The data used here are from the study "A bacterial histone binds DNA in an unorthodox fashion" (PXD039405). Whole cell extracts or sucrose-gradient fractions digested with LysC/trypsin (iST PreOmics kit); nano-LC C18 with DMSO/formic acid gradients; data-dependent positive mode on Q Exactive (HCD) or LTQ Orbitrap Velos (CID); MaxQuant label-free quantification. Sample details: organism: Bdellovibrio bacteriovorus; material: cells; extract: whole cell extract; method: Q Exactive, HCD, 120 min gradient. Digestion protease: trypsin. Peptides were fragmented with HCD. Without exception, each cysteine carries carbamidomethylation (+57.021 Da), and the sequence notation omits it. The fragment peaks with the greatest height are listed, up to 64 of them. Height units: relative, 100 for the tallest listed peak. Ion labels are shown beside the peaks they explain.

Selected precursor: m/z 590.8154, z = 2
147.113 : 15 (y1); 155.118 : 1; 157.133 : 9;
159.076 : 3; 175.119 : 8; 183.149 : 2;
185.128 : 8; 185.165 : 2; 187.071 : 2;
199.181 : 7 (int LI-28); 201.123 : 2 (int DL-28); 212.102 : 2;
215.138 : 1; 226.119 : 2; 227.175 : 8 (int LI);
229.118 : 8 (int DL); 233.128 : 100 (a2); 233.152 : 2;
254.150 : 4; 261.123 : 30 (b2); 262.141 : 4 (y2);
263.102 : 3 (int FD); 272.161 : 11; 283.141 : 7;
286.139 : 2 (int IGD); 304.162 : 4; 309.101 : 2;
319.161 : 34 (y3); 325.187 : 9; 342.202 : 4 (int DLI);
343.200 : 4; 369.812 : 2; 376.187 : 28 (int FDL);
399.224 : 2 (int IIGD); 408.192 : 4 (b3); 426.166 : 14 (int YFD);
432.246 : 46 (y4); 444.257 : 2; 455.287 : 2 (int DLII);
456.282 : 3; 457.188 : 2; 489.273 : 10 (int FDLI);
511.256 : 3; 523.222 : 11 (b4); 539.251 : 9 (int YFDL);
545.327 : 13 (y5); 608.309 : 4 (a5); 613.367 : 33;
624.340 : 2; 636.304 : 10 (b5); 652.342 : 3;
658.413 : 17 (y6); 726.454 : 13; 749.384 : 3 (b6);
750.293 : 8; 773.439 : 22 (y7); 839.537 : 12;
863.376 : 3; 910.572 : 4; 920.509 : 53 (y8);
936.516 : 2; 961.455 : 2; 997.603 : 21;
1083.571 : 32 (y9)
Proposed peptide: PYFDLIIGDK
Probability: 99%
Modifications: none | Molecular formula: C57H85N11O16 | Theoretical neutral mass: 1179.6176 Da | Cleavages seen: 9 of 9 | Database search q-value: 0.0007 | Order not shown by the fragments: none